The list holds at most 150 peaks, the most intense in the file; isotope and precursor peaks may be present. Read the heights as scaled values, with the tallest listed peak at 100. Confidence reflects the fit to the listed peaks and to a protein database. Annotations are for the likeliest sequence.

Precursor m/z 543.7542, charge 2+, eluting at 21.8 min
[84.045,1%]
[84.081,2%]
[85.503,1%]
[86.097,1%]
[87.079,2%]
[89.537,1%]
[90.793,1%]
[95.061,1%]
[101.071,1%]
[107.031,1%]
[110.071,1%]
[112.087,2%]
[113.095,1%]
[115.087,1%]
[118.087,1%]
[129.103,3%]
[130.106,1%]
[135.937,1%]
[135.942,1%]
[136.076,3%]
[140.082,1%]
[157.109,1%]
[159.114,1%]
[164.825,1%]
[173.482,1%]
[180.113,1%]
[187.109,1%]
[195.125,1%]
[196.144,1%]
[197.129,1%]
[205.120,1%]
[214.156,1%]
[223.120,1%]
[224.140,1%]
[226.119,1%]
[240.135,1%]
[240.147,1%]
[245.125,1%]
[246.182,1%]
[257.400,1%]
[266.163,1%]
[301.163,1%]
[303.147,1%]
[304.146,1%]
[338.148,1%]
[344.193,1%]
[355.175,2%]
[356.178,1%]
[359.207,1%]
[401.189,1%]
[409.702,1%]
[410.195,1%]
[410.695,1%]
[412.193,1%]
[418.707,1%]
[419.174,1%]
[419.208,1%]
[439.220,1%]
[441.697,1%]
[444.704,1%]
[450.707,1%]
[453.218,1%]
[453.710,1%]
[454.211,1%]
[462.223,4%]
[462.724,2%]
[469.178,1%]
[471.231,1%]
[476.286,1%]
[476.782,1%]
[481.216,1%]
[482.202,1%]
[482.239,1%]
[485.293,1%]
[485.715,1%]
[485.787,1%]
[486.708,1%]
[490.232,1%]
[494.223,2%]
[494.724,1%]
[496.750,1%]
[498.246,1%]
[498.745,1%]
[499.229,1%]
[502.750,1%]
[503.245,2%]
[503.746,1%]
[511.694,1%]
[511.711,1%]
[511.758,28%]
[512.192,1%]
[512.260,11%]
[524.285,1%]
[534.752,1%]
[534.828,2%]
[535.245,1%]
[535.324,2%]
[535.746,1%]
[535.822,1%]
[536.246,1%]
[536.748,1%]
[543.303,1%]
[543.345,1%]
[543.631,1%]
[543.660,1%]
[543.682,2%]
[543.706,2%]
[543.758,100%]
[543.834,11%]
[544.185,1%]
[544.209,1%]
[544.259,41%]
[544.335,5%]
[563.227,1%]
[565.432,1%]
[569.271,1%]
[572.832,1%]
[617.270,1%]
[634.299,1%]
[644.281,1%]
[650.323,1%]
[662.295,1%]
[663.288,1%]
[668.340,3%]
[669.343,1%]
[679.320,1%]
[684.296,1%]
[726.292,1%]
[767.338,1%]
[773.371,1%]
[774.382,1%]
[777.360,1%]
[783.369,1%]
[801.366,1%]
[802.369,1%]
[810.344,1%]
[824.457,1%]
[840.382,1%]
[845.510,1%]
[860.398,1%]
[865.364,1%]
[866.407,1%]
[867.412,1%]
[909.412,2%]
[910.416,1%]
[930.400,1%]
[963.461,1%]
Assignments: 118.087 y1, 205.120 y2, 524.285 y4, 668.340 y6, 783.369 y7, 930.400 y8, 304.146 b2, 419.174 b3, 563.227 b5, 726.292 b6, 441.697 b7++, 187.109 y2-H2O, 344.193 y3-NH3, 866.407 y8-CH4SO, 240.147 b2-CH4SO, 355.175 b3-CH4SO, 412.193 b4-CH4SO, 499.229 b5-CH4SO, 662.295 b6-CH4SO, 865.364 b7-NH3, 511.758 prec-CH4SO++, 534.752 prec-H2O++, 535.245 prec-NH3++, 543.758 prec++, 112.087 Imm-R-NH3, 136.076 Imm-Y, 356.178 b3-CH4SO iso1, 512.260 prec-CH4SO++ iso1, 535.746 prec-NH3++ iso1, 669.343 y6 iso1, 867.412 y8-CH4SO iso1
Proposed sequence: RM(ox)DGSYRSV
Assignment confidence: 0.90
Mods: oxidation on M2 | Monoisotopic mass: 1085.4924 Da | Explained intensity: 56% | Cleavages seen: 7 of 8 | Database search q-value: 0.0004 | Source protein: Krev interaction trapped protein 1 (KRIT1, O00522) | Protein positions: 426-434 | Species: Homo sapiens | Measured neutral mass: 1085.494 Da | Residues the ladder does not order: G4-S5

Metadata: Species of origin: Homo sapiens. Sample details: run type: fraction series; strain: SK-N-MC expressing HLA-A*02:01; material: cells; health: Ewing sarcoma; treatment: interferon gamma; dose: 100 IU/mL; time: 24 h; extract: HLA class I peptides (bb7.2 immunoprecipitation); fraction: 10. The peptides were not produced by a protease digestion step. Mass spectrometer Orbitrap Fusion, fragmentation HCD.